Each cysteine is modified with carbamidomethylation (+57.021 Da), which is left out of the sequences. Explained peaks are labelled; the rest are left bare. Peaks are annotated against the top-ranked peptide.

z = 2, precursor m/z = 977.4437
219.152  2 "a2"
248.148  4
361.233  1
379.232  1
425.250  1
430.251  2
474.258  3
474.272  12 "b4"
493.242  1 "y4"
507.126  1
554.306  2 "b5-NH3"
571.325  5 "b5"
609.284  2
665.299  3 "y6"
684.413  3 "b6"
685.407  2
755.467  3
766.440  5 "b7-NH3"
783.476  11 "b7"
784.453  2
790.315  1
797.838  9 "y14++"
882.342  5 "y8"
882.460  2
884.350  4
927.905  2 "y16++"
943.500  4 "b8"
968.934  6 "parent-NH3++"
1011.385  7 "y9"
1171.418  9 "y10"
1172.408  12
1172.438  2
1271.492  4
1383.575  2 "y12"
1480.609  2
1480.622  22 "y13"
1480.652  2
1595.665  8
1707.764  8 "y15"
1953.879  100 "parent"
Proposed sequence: VFINPLVCEGCGDCSVK
Posterior probability: 99%
Calculated mass: 1952.8794 Da
Precursor mass error: -3.4 ppm
Intensity explained: 79%
Bonds covered: 11 of 16
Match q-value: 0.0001
Source protein: 2-oxoacid ferredoxin oxidoreductase Vor (vor, A0A0H3CCR2)
Location: 631-647
Protein's organism: Caulobacter vibrioides
Measured neutral mass: 1952.873 Da
Order not shown by the fragments: G10-C11, G12-D13, C14-K17

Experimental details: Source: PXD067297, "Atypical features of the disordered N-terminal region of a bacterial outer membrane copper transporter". The sample under study is from Caulobacter vibrioides NA1000. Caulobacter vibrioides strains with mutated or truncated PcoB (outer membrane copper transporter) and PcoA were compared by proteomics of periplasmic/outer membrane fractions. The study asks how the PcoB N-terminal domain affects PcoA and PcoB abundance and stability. Sample conditions: strain: NA1000; medium: PYE. Cleavage enzyme: trypsin. Measured on timsTOF Pro.